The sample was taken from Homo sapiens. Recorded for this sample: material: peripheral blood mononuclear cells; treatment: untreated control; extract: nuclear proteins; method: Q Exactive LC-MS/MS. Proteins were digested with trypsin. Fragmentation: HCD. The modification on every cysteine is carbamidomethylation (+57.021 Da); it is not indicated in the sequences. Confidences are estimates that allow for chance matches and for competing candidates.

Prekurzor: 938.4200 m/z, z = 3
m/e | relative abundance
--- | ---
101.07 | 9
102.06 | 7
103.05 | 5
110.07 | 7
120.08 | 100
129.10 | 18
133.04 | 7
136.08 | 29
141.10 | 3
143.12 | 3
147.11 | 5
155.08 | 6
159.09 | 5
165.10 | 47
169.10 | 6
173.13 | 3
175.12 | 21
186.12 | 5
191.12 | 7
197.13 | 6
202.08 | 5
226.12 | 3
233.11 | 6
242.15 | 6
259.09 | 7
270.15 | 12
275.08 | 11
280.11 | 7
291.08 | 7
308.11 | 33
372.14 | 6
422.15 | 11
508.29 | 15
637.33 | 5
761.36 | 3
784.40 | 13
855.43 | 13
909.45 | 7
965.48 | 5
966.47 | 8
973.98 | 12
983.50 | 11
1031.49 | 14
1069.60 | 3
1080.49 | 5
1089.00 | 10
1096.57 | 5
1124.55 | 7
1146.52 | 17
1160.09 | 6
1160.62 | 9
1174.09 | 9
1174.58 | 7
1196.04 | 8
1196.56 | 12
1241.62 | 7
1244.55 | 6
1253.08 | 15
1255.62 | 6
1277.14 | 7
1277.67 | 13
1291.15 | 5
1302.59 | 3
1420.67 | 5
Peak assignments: y1 at 175.12, y4 at 508.29, y5 at 637.33, y6 at 784.40, y7 at 855.43, y8 at 983.50, y9 at 1096.57, y14(2+) at 909.45, y15(2+) at 973.98, y16(2+) at 1031.49, y17(2+) at 1089.00, y18(2+) at 1146.52, y19(2+) at 1196.04, y20(2+) at 1253.08, b2 at 308.11, b3 at 422.15, y8-H2O at 965.48, y8-NH3 at 966.47, y17-NH3(2+) at 1080.49, y20-NH3(2+) at 1244.55, a2 at 280.11, internal IQ at 242.15, internal CN at 275.08, immonium Q at 101.07, immonium E at 102.06, immonium F at 120.08, immonium C(cam) at 133.04, immonium Y at 136.08
Suggested sequence: FCNVDDDELREYCIQAFESFVR isolated at M+1
Confidence: 0.90
Other possibilities: none found
Formula: C122H178N32O41S2 | Calculated monoisotopic mass: 2811.2269 Da | Cleavages seen: 14 of 21 | Taxon: Homo sapiens